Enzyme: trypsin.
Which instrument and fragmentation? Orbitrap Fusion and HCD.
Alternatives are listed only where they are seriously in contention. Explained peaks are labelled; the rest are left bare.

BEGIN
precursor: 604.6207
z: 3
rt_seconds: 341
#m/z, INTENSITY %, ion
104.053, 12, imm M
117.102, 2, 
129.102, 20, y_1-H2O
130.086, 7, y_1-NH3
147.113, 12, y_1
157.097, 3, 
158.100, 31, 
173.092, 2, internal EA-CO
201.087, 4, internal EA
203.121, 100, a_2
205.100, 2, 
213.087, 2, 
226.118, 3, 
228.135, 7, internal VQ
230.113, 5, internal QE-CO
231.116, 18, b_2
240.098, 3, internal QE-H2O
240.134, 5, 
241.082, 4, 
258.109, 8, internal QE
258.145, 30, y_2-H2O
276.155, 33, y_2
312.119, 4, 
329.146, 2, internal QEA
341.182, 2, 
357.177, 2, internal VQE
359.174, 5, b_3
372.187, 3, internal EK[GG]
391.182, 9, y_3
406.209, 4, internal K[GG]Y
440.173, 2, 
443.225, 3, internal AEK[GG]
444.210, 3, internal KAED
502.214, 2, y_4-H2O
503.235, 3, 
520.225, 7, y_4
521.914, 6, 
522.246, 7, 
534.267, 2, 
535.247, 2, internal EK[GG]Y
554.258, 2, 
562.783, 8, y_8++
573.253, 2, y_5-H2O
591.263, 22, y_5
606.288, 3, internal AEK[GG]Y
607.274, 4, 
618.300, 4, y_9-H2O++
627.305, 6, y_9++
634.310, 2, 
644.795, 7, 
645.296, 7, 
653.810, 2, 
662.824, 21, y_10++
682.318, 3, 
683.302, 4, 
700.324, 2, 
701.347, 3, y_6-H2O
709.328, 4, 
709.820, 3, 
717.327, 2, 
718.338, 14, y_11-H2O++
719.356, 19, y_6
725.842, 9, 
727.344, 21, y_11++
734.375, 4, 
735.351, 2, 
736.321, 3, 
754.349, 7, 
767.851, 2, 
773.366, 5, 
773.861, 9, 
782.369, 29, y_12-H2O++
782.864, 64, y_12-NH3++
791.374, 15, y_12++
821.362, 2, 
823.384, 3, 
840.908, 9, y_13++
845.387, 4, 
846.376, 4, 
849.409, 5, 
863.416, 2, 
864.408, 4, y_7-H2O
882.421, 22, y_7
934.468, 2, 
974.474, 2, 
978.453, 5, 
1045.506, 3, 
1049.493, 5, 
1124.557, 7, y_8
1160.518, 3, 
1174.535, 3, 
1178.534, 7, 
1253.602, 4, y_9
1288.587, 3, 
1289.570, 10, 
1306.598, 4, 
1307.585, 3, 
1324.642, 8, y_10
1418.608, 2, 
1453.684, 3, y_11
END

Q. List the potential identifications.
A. MVQEAEK[GG]YKAEDEK
Certainty: 0.99
Alternative assignments: none

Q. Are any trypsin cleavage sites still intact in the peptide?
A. Yes, 1; the enzyme did not cut after K9.

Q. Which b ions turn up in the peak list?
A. b2 and b3.

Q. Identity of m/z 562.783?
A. The ion y_8++ accounts for m/z 562.783: the last 8 residues (KYKAEDEK), charge 2+.